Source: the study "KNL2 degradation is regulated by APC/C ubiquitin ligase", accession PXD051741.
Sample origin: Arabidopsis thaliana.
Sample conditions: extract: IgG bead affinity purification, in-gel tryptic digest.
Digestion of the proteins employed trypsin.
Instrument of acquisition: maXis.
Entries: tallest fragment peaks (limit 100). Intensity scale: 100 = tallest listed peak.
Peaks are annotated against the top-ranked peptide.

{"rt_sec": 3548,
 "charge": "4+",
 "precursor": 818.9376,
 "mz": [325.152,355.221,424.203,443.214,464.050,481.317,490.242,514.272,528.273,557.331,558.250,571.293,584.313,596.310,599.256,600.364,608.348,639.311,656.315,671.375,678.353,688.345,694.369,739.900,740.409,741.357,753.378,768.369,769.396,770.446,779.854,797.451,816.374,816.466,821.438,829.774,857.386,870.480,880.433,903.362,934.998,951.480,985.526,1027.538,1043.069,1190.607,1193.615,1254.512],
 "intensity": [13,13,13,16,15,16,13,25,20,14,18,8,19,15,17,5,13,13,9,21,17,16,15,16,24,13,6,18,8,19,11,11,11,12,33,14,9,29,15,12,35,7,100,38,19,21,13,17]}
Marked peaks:
514.272	b9^2
671.375	b6
694.369	b12-NH3^2
740.409	y13^2
770.446	b7
870.480	y15^2
934.998	y16^2
985.526	y17^2
1027.538	b9
1190.607	b10
Leading candidate: KIVDQSVQEYLTEFLELHPDVLESIISK
Estimated probability: 0.90
Molecular formula: C149H238N34O48; Calculated mass: 3271.7228 Da; Intensity explained: 38%; Neutral mass: 3271.721 Da; Order taken from the database: K1-S6, Q8-E9, F14-L15, E16-K28